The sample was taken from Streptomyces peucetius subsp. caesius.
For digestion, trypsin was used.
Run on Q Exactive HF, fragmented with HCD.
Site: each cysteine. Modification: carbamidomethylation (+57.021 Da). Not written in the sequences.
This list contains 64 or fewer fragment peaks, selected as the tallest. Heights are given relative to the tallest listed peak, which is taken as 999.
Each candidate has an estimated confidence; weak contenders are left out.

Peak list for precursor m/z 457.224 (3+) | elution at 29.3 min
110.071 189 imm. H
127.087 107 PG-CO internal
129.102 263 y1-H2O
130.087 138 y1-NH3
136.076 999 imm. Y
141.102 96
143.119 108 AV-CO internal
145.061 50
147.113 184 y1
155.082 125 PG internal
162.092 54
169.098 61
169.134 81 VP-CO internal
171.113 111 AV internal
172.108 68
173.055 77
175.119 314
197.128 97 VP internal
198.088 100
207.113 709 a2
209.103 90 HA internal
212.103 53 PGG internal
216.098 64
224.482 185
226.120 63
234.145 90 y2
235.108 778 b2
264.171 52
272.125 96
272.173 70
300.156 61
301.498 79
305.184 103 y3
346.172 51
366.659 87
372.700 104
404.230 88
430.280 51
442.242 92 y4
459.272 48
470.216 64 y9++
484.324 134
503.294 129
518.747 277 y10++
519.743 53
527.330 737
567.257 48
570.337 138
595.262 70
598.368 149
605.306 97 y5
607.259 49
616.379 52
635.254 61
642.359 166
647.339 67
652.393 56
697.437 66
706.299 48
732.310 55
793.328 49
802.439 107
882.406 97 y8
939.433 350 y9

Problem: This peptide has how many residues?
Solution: Its length is 13 residues.

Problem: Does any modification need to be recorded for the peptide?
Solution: No modification to report.

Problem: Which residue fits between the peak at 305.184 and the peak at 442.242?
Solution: Spacing 137.058 -> histidine (H), residue mass 137.059.

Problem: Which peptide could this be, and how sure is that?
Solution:
1) YAVPGGGYYHASK | confident
Likely co-fragmented peptide: GSAVNPVLR/2 at m/z 456.77, with b2 145.061, y1 175.119, b3 216.098, y4 484.324, y5 598.368, y6 697.437